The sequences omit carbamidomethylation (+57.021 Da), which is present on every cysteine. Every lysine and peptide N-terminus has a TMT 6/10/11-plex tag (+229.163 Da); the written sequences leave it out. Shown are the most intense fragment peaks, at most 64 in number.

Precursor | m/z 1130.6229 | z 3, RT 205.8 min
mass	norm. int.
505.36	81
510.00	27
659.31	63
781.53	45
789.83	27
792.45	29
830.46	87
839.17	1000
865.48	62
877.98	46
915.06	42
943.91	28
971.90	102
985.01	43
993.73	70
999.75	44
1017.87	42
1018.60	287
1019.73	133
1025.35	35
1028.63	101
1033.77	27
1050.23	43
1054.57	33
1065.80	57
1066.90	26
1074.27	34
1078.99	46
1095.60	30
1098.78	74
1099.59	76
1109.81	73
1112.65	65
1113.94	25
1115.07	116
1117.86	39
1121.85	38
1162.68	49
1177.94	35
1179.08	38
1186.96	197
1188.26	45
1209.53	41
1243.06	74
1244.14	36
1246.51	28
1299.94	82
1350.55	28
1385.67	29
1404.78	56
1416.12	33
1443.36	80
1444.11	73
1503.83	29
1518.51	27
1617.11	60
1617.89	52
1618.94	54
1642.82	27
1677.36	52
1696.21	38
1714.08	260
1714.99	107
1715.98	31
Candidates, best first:
* SSRPVFDWKDPLVLEEQLTADEK | 99%
Mods: only the fixed ones | Chemical formula: C145[13C]12H248N33[15N]3O46 | Calculated monoisotopic mass: 3388.8487 Da | Explained intensity: 57% | Backbone bonds with an ion: 10 of 22 | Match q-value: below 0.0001 | Protein: Glutaryl-CoA dehydrogenase, mitochondrial (Gcdh, A6IY64) | Residues: 52-74 | Taxon: Rattus norvegicus
What each peak is: 505.36 y_2, 792.45 y_5, 1033.77 y_7, 1162.68 y_8, 1404.78 y_10, 1503.83 y_11, 1714.08 y_13, 915.06 y_14²⁺, 1186.96 y_16²⁺, 1018.60 b_7, 510.00 b_7²⁺, 781.53 b_9²⁺, 839.17 b_10²⁺, 993.73 b_13²⁺, 1050.23 b_14²⁺, 1115.07 b_15²⁺, 1299.94 b_18²⁺, 1443.36 b_21²⁺, 1019.73 b_7 isotope, 1714.99 y_13 isotope

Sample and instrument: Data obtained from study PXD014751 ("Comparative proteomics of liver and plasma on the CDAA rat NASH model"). The sample was sourced from Rattus norvegicus. Conditions of this sample: strain: Han Wistar (RjHan:WI); time: 12 weeks on diet; diet: CDAA and CSAA animals mixed in one TMT plex. Protein cleavage by trypsin. Tandem mass spectra were obtained on Orbitrap Fusion Lumos by means of CID fragmentation. Fragment masses are of low resolution, good to about 0.5 m/z.